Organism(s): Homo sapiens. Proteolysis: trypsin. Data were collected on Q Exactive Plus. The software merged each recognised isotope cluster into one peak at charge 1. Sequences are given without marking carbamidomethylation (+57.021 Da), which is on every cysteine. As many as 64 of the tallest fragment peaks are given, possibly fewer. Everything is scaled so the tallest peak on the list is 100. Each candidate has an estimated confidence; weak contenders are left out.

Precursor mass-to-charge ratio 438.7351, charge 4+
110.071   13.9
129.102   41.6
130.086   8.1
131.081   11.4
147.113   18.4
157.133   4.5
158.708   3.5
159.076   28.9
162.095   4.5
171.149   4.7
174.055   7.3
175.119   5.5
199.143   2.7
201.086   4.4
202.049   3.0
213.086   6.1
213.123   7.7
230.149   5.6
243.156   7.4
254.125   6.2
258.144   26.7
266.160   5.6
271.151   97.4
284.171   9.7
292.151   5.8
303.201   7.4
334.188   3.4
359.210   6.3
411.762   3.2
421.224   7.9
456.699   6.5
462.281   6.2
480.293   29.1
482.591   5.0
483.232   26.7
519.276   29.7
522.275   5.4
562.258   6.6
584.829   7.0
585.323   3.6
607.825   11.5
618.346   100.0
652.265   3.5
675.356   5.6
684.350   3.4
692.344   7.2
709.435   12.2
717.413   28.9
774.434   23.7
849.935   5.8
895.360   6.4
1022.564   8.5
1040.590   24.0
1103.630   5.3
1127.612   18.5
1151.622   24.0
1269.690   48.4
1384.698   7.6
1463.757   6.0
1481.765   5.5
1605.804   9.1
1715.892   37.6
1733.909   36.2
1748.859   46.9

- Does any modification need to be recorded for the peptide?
  Yes. Modification entry: dioxidation on W7.

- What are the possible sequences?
  * RNPDTQW(+31.99)ITKPVHK (highly likely)

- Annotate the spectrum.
  Imm-H = 110.071; y1-H2O = 129.102; y1-NH3 = 130.086; y1 = 147.113; a2 = 243.156; b2-NH3 = 254.125; y2-H2O = 266.160; b2 = 271.151; y2 = 284.171; internal PVH = 334.188; y7++ = 411.762; b7-H2O++ = 456.699; y4-H2O = 462.281; y4 = 480.293; b4 = 483.232; y9++ = 584.829; y11-NH3++ = 684.350; y6 = 709.435; y8-H2O = 1022.564; y8 = 1040.590; y9-NH3 = 1151.622; y10 = 1269.690; y11 = 1384.698; y12-H2O = 1463.757; y12 = 1481.765; b13 = 1605.804

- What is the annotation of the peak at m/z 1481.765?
  The ion y12 gives the peak at m/z 1481.765; it corresponds to the last 12 residues (PDTQWITKPVHK), charge 1+.